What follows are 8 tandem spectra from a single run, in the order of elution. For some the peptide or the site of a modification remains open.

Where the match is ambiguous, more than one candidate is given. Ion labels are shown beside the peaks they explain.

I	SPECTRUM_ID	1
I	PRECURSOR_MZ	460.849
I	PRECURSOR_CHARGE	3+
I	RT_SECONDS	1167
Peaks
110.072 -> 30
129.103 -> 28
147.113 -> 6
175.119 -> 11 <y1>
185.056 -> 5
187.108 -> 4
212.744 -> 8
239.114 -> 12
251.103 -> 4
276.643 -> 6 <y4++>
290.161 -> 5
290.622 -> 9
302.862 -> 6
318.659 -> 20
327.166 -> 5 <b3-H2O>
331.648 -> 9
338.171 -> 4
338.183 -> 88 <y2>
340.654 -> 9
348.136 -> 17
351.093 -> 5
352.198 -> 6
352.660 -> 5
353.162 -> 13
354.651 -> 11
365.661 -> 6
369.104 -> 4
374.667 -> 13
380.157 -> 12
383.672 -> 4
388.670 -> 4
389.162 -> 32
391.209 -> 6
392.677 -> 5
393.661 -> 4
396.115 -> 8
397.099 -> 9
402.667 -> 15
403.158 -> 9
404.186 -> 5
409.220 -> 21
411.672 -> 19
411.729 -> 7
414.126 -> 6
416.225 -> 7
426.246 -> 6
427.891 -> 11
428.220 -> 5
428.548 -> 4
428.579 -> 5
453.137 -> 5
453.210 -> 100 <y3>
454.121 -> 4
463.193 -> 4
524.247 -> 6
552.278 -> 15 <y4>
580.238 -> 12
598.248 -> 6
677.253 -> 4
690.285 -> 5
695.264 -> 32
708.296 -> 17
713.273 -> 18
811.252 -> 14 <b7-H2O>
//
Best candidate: ESKSS[Phospho]DDVDYR
Estimated probability: 35%
Next best: ES[Phospho]KSSDDVDYR, 30%; ESKS[Phospho]SDDVDYR, 25%
Protein: DmX-like protein 2 (DMXL2, Q8TDJ6)

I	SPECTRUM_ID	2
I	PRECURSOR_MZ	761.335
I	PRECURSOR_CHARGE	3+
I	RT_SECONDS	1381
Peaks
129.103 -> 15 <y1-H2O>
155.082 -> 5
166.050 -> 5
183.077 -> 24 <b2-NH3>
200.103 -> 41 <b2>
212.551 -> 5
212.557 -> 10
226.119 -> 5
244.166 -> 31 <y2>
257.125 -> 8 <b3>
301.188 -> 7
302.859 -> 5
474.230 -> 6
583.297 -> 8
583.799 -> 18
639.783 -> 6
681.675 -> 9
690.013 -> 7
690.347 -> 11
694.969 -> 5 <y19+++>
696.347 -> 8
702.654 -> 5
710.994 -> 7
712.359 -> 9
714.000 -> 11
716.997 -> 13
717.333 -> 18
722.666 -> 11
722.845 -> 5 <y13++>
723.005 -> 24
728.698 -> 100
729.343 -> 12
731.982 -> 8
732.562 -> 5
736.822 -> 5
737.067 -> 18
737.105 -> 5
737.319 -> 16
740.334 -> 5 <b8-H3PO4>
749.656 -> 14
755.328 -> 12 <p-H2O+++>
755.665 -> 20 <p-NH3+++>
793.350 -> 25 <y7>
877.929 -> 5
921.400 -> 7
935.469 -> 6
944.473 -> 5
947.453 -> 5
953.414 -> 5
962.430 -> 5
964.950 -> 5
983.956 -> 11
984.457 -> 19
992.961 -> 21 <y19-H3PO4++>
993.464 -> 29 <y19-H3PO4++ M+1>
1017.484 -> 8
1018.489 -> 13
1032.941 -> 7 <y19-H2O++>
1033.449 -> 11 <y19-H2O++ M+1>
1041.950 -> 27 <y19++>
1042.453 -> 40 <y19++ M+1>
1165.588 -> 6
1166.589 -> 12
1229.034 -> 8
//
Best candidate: AQGGQTQS[Phospho]PTKSHTPSPTS[Phospho]PK
Estimated probability: 35%
Next best: AQGGQTQS[Phospho]PTKSHTPS[Phospho]PTSPK, 25%; AQGGQTQSPTKSHT[Phospho]PSPTS[Phospho]PK, 5%; AQGGQTQS[Phospho]PTKSHTPSPT[Phospho]SPK, 5%

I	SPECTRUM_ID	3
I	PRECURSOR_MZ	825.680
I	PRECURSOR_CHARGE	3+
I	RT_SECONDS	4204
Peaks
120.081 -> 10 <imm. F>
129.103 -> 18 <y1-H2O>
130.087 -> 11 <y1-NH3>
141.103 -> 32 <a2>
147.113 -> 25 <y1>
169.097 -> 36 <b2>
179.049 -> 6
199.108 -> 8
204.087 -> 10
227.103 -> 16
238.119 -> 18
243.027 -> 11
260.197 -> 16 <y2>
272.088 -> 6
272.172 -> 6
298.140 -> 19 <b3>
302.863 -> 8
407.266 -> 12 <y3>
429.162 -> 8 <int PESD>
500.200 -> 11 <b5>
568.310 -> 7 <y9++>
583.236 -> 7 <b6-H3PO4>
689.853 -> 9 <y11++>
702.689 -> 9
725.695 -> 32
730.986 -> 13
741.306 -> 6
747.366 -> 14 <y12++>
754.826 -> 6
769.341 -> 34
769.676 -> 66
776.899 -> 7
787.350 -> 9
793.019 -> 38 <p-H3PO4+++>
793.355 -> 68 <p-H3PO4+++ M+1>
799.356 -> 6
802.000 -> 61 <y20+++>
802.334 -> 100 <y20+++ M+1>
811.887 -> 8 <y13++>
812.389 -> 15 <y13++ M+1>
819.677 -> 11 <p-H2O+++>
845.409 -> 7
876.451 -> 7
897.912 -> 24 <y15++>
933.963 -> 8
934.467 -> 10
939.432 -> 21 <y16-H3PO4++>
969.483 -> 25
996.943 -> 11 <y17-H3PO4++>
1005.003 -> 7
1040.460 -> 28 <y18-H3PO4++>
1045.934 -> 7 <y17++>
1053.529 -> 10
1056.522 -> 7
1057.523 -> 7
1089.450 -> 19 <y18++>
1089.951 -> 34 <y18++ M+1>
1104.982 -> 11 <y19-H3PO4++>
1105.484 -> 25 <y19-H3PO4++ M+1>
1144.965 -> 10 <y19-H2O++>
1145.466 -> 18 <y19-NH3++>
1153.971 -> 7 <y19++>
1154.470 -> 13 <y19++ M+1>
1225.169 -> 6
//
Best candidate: APESDT[Phospho]GDEDQDQERDTVFLK
Estimated probability: 99%
Modifications: phosphorylation on T6
Calculated monoisotopic mass: 2474.0122 Da
Protein: Band 4.1-like protein 1 (EPB41L1, Q9H4G0)
Order not shown by the fragments: G7-D8, Q11-D12, Q13-V18

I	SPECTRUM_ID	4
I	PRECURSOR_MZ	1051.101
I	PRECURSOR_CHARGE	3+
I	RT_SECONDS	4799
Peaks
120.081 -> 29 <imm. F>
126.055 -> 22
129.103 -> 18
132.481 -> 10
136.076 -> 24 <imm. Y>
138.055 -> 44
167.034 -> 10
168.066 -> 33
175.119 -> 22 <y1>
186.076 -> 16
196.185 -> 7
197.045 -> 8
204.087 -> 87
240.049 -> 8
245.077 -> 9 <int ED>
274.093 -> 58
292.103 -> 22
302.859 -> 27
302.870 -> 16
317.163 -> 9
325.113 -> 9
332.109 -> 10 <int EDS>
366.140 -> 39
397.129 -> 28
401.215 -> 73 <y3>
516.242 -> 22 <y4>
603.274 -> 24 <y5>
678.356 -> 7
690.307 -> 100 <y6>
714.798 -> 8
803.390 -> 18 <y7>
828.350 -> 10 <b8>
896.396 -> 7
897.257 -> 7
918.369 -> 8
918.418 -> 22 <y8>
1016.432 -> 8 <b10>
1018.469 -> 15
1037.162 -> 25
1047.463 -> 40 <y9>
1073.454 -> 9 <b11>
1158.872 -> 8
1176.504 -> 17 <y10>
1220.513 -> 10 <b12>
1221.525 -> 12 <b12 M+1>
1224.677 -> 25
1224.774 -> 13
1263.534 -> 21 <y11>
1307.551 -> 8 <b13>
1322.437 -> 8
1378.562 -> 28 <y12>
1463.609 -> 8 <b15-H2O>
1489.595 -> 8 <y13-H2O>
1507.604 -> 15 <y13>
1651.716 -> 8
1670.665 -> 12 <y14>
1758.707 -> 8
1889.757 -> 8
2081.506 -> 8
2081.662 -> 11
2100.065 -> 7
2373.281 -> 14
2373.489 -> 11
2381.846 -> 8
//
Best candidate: KLSS[Phospho]SSASSTGFSSSYEDSEEDISSDPER
Estimated probability: 25%
Next best: KLS[Phospho]SSSASSTGFSSSYEDSEEDISSDPER, 20%; KLSSSS[Phospho]ASSTGFSSSYEDSEEDISSDPER, 20%; KLSSS[Phospho]SASSTGFSSSYEDSEEDISSDPER, 20%
Protein: Inositol-trisphosphate 3-kinase B (ITPKB, P27987)

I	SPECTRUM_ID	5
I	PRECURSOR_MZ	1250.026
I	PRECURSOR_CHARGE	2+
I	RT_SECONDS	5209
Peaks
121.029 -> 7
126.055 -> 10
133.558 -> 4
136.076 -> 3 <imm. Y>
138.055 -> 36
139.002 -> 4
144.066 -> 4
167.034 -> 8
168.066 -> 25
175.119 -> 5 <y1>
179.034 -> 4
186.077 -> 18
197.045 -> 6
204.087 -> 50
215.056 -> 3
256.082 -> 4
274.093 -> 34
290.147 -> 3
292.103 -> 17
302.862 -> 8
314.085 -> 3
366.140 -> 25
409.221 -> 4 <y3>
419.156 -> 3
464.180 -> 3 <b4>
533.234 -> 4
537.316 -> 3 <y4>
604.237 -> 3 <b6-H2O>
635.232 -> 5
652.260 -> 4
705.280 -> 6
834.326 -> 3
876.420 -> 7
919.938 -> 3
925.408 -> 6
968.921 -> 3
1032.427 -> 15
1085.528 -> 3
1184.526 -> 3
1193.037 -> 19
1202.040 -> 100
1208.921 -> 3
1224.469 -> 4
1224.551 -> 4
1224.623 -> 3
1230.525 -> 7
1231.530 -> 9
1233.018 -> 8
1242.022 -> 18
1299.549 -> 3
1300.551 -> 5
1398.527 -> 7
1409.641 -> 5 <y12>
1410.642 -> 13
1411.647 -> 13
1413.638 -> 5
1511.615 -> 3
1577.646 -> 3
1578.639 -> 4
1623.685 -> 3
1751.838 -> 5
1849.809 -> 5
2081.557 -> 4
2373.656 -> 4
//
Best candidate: DYNASASTIS[Phospho]PPSSMEEDKFSR
Estimated probability: 40%
Next best: DYNASAS[Phospho]TISPPSSMEEDKFSR, 5%; DYNAS[Phospho]ASTISPPSSMEEDKFSR, 5%; DYNASAST[Phospho]ISPPSSMEEDKFSR, 5%

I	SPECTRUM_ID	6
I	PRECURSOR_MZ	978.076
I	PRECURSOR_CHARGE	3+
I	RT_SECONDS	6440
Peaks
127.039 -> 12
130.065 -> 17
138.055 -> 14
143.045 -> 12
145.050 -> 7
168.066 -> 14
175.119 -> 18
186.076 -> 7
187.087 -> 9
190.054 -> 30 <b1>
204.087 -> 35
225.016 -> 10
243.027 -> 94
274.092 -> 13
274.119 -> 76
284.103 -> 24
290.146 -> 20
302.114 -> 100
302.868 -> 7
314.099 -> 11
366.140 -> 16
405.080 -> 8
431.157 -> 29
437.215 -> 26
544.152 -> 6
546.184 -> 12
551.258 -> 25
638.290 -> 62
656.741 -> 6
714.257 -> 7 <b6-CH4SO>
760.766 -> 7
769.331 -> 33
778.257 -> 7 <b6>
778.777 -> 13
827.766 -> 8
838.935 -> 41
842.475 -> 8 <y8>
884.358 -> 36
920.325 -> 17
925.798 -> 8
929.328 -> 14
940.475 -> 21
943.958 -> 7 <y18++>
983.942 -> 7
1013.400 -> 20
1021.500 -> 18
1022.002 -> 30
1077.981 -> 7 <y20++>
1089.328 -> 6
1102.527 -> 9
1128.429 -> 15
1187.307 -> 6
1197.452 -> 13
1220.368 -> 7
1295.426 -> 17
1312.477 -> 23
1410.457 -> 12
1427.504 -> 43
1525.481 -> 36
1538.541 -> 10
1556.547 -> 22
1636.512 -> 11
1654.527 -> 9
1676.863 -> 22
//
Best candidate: [Acetyl]-M[Oxidation]EDSQETS[Phospho]PSSNNSSEELSSALHLSK
Estimated probability: 20%
Next best: [Acetyl]-M[Oxidation]EDSQETSPSSNNSS[Phospho]EELSSALHLSK, 15%; [Acetyl]-M[Oxidation]EDSQETSPSSNNS[Phospho]SEELSSALHLSK, 10%

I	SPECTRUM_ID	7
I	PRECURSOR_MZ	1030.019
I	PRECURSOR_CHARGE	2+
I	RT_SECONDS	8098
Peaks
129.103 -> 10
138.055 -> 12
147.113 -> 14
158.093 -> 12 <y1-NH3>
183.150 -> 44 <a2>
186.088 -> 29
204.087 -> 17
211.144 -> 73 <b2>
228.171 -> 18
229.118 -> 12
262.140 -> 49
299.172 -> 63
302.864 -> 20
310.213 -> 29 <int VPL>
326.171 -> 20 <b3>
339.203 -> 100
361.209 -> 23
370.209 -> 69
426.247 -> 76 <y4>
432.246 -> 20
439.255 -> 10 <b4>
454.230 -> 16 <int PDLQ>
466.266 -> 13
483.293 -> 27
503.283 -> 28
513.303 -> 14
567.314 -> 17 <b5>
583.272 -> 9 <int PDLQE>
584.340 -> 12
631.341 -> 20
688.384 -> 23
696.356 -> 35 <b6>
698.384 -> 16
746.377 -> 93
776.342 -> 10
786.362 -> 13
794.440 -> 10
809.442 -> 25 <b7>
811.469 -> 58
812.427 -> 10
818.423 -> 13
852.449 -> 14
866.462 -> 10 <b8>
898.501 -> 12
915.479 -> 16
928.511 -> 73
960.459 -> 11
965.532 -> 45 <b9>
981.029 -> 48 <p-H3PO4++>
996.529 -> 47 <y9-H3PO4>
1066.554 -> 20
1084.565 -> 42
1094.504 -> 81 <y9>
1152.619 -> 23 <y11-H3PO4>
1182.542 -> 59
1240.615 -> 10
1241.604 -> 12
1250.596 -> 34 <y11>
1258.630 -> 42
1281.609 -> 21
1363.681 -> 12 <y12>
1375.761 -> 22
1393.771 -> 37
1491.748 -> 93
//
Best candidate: LPDLQEIGVPLYQS[Phospho]PPGR
Estimated probability: 99%
Modifications: phosphorylation on S14
Calculated monoisotopic mass: 2058.0187 Da
Protein: Protocadherin-8 (PCDH8, O95206)
Order not shown by the fragments: L1-P2, P10-S14, P15-R18

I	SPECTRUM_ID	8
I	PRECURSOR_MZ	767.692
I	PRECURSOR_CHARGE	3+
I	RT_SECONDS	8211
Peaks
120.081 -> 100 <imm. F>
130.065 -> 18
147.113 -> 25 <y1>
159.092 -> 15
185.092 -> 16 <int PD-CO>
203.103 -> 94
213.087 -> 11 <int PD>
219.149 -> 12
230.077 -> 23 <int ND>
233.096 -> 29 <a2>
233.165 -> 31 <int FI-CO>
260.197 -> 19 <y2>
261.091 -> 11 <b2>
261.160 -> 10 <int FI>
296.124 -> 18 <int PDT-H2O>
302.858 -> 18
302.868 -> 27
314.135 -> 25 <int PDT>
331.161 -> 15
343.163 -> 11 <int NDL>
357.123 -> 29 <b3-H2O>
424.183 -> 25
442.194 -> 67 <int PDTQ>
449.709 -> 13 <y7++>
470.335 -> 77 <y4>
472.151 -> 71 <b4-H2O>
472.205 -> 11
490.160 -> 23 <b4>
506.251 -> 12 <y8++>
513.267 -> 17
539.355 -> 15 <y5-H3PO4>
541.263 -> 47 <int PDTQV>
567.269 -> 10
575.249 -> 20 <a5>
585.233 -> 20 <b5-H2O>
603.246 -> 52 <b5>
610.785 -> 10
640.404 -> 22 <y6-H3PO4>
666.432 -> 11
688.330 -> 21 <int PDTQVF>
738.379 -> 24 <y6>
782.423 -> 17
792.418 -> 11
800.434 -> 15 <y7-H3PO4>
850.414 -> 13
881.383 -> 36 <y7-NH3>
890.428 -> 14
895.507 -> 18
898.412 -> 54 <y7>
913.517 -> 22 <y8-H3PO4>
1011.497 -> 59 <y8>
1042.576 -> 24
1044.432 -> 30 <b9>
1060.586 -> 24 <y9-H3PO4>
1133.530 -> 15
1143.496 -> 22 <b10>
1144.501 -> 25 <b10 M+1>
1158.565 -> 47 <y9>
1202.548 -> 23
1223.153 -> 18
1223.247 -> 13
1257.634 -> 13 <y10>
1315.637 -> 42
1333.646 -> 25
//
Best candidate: EMNDLPDTQVFIC[Carbamidomethyl]TS[Phospho]PLLK
Estimated probability: 98%
Modifications: carbamidomethylation on C13 and phosphorylation on S15
Calculated monoisotopic mass: 2300.0470 Da
Protein: 5'(3')-deoxyribonucleotidase, cytosolic type (NT5C, Q8TCD5)
Order not shown by the fragments: E1-M2, N3-D4, P6-Q9, T14-S15, P16-L17

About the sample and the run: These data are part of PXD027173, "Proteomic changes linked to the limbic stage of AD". The specimen is from Homo sapiens. Digestion enzyme: trypsin. MS instrument: Q Exactive HF | fragmentation: HCD.